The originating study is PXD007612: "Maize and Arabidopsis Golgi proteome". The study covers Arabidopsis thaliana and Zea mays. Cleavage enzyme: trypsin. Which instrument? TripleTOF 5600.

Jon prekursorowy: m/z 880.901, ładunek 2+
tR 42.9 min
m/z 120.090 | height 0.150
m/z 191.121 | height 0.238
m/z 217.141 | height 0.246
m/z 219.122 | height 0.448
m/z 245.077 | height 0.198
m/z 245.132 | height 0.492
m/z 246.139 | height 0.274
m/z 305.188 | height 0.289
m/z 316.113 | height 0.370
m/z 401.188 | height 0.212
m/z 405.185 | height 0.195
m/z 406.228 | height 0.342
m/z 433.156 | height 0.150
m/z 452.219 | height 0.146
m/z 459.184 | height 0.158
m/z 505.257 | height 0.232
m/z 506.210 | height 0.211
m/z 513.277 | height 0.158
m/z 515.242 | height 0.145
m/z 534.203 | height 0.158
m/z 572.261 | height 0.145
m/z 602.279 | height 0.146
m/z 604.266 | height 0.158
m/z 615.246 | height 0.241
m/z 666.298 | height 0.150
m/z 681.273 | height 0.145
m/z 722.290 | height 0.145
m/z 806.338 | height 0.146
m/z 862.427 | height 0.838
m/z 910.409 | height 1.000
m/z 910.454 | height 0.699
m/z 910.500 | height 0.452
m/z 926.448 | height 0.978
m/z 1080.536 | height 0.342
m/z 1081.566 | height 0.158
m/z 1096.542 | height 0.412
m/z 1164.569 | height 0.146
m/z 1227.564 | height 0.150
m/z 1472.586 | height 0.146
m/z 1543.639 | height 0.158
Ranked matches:
1. AFADEMGIPFM(ox)ETSAK, low
2. AFADEM(ox)GIPFMETSAK, low
Measured neutral mass: 1759.787 Da
Identified fragments, taking the likeliest candidate:
191.121	a2
219.122	b2
305.188	y3
316.113	ADE internal
405.185	b4
406.228	y4
505.257	IPFM(ox) internal
534.203	b5
722.290	b7
862.427	y8-CH4SO
926.448	y8
1096.542	y10
1227.564	y11
1543.639	b14